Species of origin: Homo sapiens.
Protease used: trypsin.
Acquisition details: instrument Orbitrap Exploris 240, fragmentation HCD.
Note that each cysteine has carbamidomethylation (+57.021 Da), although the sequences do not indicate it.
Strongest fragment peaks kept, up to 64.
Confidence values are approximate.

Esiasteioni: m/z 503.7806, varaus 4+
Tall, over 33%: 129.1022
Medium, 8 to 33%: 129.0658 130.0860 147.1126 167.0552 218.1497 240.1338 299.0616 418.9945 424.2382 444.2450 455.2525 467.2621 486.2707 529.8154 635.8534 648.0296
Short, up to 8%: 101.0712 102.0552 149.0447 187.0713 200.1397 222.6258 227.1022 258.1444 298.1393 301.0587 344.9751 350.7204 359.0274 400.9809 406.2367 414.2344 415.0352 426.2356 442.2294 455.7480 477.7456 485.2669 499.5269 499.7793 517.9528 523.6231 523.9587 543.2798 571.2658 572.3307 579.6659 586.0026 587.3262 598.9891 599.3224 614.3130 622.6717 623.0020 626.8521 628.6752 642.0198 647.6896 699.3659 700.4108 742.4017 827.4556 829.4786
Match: AGEKVEKPDTKEKKPEAK, 0.99
PTMs: none | Matched intensity: 68%
Interpreted peaks:
y(1) +K	147.1126
y(2) +A	218.1497
y(4) +PE	444.2450
y(4)²⁺	222.6258
y(5) +K	572.3307
y(6)²⁺ +K	350.7204
y(7) +E	829.4786
y(9)²⁺ +TK	529.8154
y(10)²⁺ +D	587.3262
y(11)²⁺ +P	635.8534
y(11)³⁺	424.2382
y(16)³⁺	628.6752
y(17)³⁺ +G	647.6896
b(2) +AG	129.0658
b(5) +EKV	485.2669
b(6) +E	614.3130
b(7) +K	742.4017
b(9)²⁺ +PD	477.7456
b(14)³⁺	523.6231
b(16)³⁺ +PE	598.9891
b(17)³⁺ +A	622.6717
y(1)-H2O	129.1022
y(1)-NH3	130.0860
y(2)-H2O	200.1397
y(4)-H2O	426.2356
y(7)-H2O²⁺	406.2367
y(11)-H2O²⁺	626.8521
b(5)-H2O	467.2621
a(2)	101.0712
parent-NH3⁴⁺	499.5269
int PEA	298.1393
int GEKV	414.2344
int KPDT	442.2294
int PDTKEK	699.3659
immonium E	102.0552
parent-NH3⁴⁺ 13C	499.7793
b(14)³⁺ 13C	523.9587
b(16)³⁺ 13C	599.3224
b(17)³⁺ 13C	623.0020
y(17)³⁺ 13C	648.0296